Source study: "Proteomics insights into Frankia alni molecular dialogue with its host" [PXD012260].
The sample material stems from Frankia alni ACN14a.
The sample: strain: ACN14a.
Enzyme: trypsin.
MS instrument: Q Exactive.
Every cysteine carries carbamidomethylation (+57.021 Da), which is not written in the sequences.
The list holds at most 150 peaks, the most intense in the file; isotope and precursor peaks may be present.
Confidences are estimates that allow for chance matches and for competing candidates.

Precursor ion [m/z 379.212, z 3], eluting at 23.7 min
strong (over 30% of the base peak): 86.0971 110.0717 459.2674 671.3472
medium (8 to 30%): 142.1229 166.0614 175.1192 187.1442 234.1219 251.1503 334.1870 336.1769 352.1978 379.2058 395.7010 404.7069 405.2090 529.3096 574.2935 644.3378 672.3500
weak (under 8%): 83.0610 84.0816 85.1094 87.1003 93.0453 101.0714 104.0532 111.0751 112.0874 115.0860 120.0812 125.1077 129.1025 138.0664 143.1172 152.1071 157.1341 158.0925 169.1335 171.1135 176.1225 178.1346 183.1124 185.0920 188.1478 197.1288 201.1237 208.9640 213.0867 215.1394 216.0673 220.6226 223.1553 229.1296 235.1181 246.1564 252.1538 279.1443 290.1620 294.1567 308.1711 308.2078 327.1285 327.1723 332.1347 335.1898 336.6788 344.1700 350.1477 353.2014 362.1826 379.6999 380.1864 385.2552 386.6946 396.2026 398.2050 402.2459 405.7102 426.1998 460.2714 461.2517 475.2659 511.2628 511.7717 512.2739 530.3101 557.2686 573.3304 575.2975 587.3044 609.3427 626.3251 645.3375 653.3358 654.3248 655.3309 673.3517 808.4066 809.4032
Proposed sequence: LTIHPDGGVAR, almost certain, 99%
Elemental formula: C49H82N16O15
Theoretical neutral mass: 1134.6146 Da
Bond coverage: 9 of 10
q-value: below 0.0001
Protein match: Probable allantoicase (alc, Q0RQQ6)
Taxon: Frankia alni
Stretches of unproven order: G8-V9
Peaks accounted for: 86.0971 Imm-L/I, 671.3472 y7, 110.0717 Imm-H, 459.2674 y5, 672.3500 y7+i, 404.7069 y8^2, 187.1442 a2, 352.1978 int. TIH, 251.1503 int. IH, 175.1192 y1, 395.7010 y8-H2O^2, 336.1769 y7^2, 574.2935 y6, 405.2090 y8^2+i, 334.1870 int. TIH-H2O, 396.2026 y8-H2O^2+i, 223.1553 int. IH-CO, 460.2714 y5+i, 215.1394 b2, 808.4066 y8, 235.1181 int. HP, 87.1003 Imm-L/I+i, 511.7717 y10^2, 336.6788 y7^2+i, 143.1172 int. VA-CO, 246.1564 y2, 158.0925 y1-NH3, 111.0751 Imm-H+i, 673.3517 y7+2i, 512.2739 y10^2+i, 654.3248 y7-NH3, 353.2014 int. TIH+i, 112.0874 Imm-R-NH3, 575.2975 y6+i, 557.2686 y6-NH3, 405.7102 y8^2+2i, 185.0920 int. PD-CO, 213.0867 int. PD, 653.3358 y7-H2O, 188.1478 a2+i, 335.1898 int. TIH-H2O+i, 809.4032 y8+i, 252.1538 int. IH+i, 229.1296 y2-NH3, 171.1135 int. VA, 176.1225 y1+i, 327.1723 y7-H2O^2, 327.1285 int. PDGG, 655.3309 y7-NH3+i, 461.2517 y9^2, 426.1998 int. PDGGV, 197.1288 b2-H2O, 350.1477 int. HPD, 402.2459 y4